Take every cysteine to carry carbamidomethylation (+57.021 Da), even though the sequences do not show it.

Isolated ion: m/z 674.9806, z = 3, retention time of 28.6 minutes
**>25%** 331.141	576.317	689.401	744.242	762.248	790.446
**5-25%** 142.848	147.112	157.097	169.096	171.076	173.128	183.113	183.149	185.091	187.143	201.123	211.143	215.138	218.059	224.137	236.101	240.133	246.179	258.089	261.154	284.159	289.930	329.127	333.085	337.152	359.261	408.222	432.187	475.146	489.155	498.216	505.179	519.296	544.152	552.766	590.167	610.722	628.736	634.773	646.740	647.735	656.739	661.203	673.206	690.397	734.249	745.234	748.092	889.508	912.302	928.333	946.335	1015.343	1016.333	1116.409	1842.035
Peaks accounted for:
- 147.112: y1
- 246.179: y2
- 359.261: y3
- 519.296: y4
- 576.317: y5
- 689.401: y6
- 790.446: y7
- 889.508: y8
- 169.096: b2
- 329.127: b3
- 489.155: b4
- 661.203: b6
- 762.248: b7
- 946.335: b9
- 744.242: b7-H2O
- 928.333: b9-H2O
- 1015.343: b10-H2O
- 1116.409: b11-H2O
- 157.097: int PS-CO
- 173.128: int TV-CO
- 183.113: int TV-H2O
- 185.091: int PS
- 187.143: int TL-CO
- 201.123: int TV
- 215.138: int TL
- 218.059: int CG
- 258.089: int PC
- 331.141: int LGC
- 333.085: int CGD
- 432.187: int TLGC
- 590.167: int PCCGD
Possible identities:
#1 APCCGDTPSSTVTLGCLVK (firm, 98%)
Theoretical neutral mass: 2021.9220 Da
Mass error: -1.0 ppm

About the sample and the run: The analysed material came from Plasmodium falciparum 3D7. The study identifies interaction partners of Plasmodium falciparum Cullin-2 by anti-HA immunoprecipitation and mass spectrometry. Parasites expressing HA-tagged Cullin-2 (cDDHA knock-in, kept on trimethoprim) were compared with wild-type parasite control immunoprecipitates in three experiments. Proteolytic enzyme: trypsin. Spectra were recorded on Q Exactive HF using HCD fragmentation.